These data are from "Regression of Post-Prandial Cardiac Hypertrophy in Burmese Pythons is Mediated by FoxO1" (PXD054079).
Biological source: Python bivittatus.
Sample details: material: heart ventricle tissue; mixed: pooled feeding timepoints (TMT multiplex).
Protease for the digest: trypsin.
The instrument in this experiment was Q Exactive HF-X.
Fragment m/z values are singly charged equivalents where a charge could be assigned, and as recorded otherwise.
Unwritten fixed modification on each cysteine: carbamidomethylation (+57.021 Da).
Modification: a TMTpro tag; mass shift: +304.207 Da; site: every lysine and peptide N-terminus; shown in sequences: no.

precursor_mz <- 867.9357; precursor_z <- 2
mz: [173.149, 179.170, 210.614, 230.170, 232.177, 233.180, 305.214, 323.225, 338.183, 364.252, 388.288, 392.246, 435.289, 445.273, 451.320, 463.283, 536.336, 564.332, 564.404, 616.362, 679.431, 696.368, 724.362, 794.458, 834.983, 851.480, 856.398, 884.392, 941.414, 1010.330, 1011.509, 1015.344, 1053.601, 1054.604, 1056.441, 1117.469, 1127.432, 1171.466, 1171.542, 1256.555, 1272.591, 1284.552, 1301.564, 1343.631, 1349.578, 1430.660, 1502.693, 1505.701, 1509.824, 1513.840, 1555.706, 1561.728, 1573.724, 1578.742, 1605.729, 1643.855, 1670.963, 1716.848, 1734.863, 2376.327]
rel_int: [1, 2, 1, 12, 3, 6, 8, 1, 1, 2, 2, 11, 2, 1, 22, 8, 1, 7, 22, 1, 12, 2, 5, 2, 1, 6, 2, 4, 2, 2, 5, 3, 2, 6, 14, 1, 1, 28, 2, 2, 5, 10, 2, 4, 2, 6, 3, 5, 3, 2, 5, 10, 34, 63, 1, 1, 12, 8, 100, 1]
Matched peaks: 451.32 (y_1 +K) | 564.40 (y_2 +I) | 679.43 (y_3 +D) | 794.46 (y_4 +D) | 851.48 (y_5 +G) | 1011.51 (y_6 +C) | 1171.54 (y_7 +C) | 1272.59 (y_8 +T) | 1343.63 (y_9 +A) | 392.25 (b_1 +S) | 463.28 (b_2 +A) | 564.33 (b_3 +T) | 724.36 (b_4 +C) | 884.39 (b_5 +C) | 941.41 (b_6 +G) | 1056.44 (b_7 +D) | 1171.47 (b_8 +D) | 1284.55 (b_9 +I) | 445.27 (b_2-H2O) | 364.25 (a_1) | 435.29 (a_2) | 536.34 (a_3) | 696.37 (a_4) | 856.40 (a_5) | 1256.56 (a_9) | 1734.86 (prec) | 305.21 (cleaved tag)
Candidate sequences:
* SATCCGDDIK: 99%
Formula: C58[13C]14H121N15[15N]4O25S2
Monoisotopic mass: 1733.8574 Da
Precursor mass error: -0.3 ppm
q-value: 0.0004
Protein match: A-kinase anchor protein 2 isoform X4 (LOC103057419, A0A9F2PND9)
Taxon: Python bivittatus
Precursor neutral mass: 1733.857 Da
Residues the ladder does not order: none